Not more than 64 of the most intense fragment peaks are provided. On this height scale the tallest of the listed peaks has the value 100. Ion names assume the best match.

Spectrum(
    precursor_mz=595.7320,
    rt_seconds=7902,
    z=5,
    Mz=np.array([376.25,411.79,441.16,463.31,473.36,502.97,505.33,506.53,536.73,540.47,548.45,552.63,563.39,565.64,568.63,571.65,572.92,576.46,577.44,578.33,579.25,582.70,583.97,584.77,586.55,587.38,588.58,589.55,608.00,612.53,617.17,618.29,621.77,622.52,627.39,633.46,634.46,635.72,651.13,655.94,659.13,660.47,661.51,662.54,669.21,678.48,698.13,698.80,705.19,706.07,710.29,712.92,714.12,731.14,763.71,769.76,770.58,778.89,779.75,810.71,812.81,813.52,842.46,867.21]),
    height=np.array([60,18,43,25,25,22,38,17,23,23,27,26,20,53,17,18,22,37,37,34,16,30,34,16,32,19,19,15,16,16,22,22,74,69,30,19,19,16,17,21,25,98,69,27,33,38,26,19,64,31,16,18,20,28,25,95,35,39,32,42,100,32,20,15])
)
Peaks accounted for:
* 441.16 = y3
* 540.47 = y4
* 669.21 = y5
* 660.47 = y11^2+
* 810.71 = y14^2+
* 867.21 = y15^2+
* 678.48 = b8^2+
Peptide: (tmt)-K(tmt)LQEDGLLSNVSHVIVDEVHER (confidence 0.99)
Precursor mass error: -1.8 ppm
Explained intensity: 14%
Backbone bonds with an ion: 6 of 21
Protein: ATP-dependent RNA helicase DHX29 (DHX29, Q7Z478)
Location: 686-707
Organism: Homo sapiens
Neutral mass: 2973.624 Da

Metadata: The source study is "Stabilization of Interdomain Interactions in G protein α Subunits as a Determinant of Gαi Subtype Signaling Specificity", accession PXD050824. This one is from Homo sapiens. Enzymatic digestion was performed using trypsin. Spectra were recorded on Orbitrap Fusion using CID fragmentation. Fragment m/z values are accurate only to about 0.5.